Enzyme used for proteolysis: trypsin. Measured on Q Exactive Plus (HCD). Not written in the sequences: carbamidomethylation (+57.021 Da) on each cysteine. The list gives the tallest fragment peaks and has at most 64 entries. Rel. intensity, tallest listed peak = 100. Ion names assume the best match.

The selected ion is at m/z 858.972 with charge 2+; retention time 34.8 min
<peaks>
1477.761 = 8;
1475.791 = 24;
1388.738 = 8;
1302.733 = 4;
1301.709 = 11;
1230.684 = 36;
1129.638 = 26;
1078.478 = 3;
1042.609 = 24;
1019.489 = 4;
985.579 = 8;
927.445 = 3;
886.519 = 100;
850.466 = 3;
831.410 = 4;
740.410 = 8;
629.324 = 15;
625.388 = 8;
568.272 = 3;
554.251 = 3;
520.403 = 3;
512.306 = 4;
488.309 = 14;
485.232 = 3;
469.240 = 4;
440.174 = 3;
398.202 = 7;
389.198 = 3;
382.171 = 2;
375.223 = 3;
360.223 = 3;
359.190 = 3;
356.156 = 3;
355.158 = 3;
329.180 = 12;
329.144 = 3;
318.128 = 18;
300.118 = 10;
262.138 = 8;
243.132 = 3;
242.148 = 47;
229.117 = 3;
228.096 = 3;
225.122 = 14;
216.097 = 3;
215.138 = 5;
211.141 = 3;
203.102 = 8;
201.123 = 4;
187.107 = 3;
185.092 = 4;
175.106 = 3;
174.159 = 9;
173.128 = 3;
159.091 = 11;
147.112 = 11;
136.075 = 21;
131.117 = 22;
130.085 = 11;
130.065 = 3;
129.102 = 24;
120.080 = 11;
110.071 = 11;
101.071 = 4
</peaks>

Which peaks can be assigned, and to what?
147.11	y1 +K
262.14	y2 +D
375.22	y3 +L
488.31	y4 +L
886.52	y8
985.58	y9 +V
1042.61	y10 +G
1129.64	y11 +S
1230.68	y12 +T
1301.71	y13 +A
1388.74	y14 +S
1475.79	y15 +S
242.15	b2 +LQ
329.18	b3 +S
831.41	b9
129.10	y1-H2O
130.09	y1-NH3
225.12	b2-NH3
398.20	b4-H2O
469.24	b5-H2O
185.09	internal PS
201.12	internal LD-CO
215.14	internal TI
216.10	internal QS
229.12	internal LD
512.31	internal PSTIL
625.39	internal PSTILL
101.07	imm Q

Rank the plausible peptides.
LQSSATSGVPSTILLDK
Confidence: very high, 99%

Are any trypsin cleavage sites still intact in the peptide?
The peptide contains none.

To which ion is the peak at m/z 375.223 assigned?
m/z 375.223, ion y3, the last 3 residues (LDK), charge 1+.

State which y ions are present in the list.
y1, y2, y3, y4, y8, y9, y10, y11, y12, y13, y14 and y15.